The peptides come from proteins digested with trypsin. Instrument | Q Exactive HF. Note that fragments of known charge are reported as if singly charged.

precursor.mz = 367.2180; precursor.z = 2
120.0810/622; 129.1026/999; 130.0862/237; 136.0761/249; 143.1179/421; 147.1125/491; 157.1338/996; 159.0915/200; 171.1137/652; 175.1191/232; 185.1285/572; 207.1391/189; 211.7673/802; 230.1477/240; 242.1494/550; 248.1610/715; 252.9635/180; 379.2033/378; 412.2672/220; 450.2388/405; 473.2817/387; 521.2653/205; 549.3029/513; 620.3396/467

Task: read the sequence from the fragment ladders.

The precursor at m/z 367.2180 with charge 2+ has a neutral mass of 732.421 Da.

With water plus a proton (19.018) as the starting point, the y ladder from the C-terminus reads:
y1 147.1125: +128.0947 = K
y2 248.1610: +101.0485 = T
y3 379.2033: +131.0423 = M
y4 450.2388: +71.0355 = A
y5 549.3029: +99.0641 = V
y6 620.3396: +71.0367 = A
From the final y ion to the whole peptide (MH+): 113.09 = L/I

The peptide assignment is IAVAMTK, for which the calculated mass is 732.420 Da. These steps cannot tell L from I.

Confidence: 99%
Fragment ions: y(1)-H2O = 129.1026 | y(1)-NH3 = 130.0862 | internal-AV-CO = 143.1179 | y(1) = 147.1125 | a(2) = 157.1338 | internal-AV = 171.1137 | b(2) = 185.1285 | y(2)-H2O = 230.1477 | internal-AVA = 242.1494 | y(2) = 248.1610 | y(3) = 379.2033 | y(4) = 450.2388 | y(5) = 549.3029 | y(6) = 620.3396